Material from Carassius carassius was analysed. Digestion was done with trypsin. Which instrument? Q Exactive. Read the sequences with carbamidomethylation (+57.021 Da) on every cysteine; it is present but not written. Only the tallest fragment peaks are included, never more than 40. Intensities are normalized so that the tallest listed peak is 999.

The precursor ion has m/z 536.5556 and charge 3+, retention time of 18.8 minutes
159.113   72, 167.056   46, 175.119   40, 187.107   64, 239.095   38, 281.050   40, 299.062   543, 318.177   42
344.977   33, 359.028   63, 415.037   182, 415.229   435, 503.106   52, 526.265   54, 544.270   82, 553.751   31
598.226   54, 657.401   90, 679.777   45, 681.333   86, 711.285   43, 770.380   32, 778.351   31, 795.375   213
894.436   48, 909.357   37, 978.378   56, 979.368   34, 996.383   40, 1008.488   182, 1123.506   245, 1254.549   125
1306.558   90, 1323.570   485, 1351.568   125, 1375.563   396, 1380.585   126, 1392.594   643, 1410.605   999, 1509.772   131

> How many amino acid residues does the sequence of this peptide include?
Number of residues: 15.

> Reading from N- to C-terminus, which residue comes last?
It is lysine (K).

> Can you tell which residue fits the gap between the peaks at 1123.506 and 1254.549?
Observed difference: 131.043. Matching residue: methionine (M). Residue mass: 131.040.

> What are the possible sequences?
{"VSS(+79.97)MDNVNHEPGGGK": "95%", "VS(+79.97)SMDNVNHEPGGGK": "5%"}
The peaks do not settle the modification site.

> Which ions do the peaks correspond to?
a2 (159.113), b2 (187.107), y4 (318.177), y5 (415.229), y6-18 (526.265), y6 (544.270), y11-17^2 (553.751), y7 (681.333), y13^2 (711.285), y8-17 (778.351), y8 (795.375), y9 (894.436), y10 (1008.488), y11 (1123.506), y12 (1254.549), b13-98 (1306.558), y13-98 (1323.570), y14-98 (1410.605)

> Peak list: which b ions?
b2.

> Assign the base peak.
m/z 1410.605 represents y14-98, namely the last 14 residues (SSMDNVNHEPGGGK), charge 1+ after loss of phosphoric acid.